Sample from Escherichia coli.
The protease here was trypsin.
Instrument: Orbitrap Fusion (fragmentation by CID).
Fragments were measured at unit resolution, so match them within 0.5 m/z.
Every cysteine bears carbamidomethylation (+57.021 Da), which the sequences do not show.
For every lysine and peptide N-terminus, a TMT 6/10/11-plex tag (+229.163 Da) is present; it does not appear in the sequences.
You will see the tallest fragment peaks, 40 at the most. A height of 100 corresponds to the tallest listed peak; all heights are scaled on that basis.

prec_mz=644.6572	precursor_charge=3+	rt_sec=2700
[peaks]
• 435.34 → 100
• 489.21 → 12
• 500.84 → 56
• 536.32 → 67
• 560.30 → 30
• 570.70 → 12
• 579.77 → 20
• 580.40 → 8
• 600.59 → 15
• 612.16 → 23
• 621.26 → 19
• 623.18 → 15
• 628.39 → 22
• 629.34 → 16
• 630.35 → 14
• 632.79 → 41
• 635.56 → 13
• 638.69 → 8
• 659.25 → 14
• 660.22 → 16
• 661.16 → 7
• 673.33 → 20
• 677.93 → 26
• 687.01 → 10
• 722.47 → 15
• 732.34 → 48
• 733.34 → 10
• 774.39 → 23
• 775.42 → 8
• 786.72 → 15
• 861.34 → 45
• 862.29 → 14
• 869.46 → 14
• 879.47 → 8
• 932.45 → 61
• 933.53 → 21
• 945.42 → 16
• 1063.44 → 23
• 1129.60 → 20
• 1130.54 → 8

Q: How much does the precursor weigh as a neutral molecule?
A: 1930.950 Da. Working: subtract the proton mass 1.00728 from the m/z, then multiply by 3.

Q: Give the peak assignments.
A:
mz,ion
489.21,y4
560.30,y5
673.33,y6
774.39,y7
861.34,y8
932.45,y9
1063.44,y10
732.34,b4
869.46,b5
435.34,b5^2+
500.84,b6^2+
536.32,b7^2+
579.77,b8^2+
687.01,b10^2+
722.47,b11^2+
879.47,b14^2+
570.70,b8-H2O^2+
621.26,b9-H2O^2+
677.93,b10-H2O^2+
638.69,prec-H2O^3+
733.34,b4 isotope
775.42,y7 isotope
862.29,y8 isotope
933.53,y9 isotope

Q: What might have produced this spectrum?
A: EMLEHMASTLAQGER (99%)

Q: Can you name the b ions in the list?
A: b4, b5, b6, b7, b8, b10, b11 and b14.

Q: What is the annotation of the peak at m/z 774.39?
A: The peak at m/z 774.39 comes from y7, that is, the last 7 residues (TLAQGER), charge 1+.

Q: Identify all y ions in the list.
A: y4, y5, y6, y7, y8, y9 and y10.